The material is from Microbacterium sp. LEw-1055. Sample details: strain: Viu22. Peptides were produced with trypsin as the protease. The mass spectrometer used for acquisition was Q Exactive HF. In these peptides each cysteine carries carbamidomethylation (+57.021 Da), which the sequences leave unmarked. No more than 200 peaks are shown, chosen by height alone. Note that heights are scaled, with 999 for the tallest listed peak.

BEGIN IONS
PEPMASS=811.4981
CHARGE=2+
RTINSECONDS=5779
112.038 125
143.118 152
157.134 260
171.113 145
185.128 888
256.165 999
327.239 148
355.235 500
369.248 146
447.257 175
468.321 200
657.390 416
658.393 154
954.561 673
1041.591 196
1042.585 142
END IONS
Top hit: ALAVLLSPVTPIATQK - high
Chemical formula: C75H132N18O21 | Explained intensity: 92% | Bonds covered: 8 of 15 | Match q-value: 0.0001 | Precursor neutral mass: 1620.982 Da | Order not shown by the fragments: A1-L2, P8-T10, P11-I12, A13-K16
Annotated peaks: y4 447.257, y6 +PI 657.390, y9 +PVT 954.561, y10 +S 1041.591, b2 +AL 185.128, b3 +A 256.165, b4 +V 355.235, b5 +L 468.321, a2 157.134, a4 327.239, int. AV-CO 143.118, int. AV 171.113, y6 isotope 658.393